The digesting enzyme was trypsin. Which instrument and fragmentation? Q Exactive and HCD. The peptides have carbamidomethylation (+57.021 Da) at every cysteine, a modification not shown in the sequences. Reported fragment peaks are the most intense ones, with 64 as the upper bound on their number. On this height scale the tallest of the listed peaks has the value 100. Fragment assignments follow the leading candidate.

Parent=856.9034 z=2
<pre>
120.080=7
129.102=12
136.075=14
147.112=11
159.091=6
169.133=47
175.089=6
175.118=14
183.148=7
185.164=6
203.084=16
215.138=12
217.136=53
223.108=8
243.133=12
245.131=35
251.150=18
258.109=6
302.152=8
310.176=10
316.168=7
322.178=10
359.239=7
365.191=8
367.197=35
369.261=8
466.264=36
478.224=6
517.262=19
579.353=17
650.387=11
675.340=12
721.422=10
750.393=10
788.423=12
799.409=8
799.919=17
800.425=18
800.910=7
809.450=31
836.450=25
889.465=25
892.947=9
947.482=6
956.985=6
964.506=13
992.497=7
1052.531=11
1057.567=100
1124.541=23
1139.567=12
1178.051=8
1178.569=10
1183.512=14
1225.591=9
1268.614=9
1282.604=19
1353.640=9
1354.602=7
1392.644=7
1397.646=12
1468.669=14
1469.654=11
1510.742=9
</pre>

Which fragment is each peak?
147.112,y1 +K
310.176,y2 +Y
367.197,y3 +G
466.264,y4 +V
579.353,y5 +I
650.387,y6 +A
721.422,y7 +A
836.450,y8 +D
964.506,y9 +Q
1124.541,y10 +C
1225.591,y11 +T
1282.604,y12 +G
1397.646,y13 +D
1468.669,y14 +A
245.131,b2 +LM
316.168,b3 +A
129.102,y1-H2O
947.482,y9-NH3
217.136,a2
258.109,internal-DAA
136.075,immonium Y

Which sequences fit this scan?
1. LMADGTCQDAAIVGYK [99%]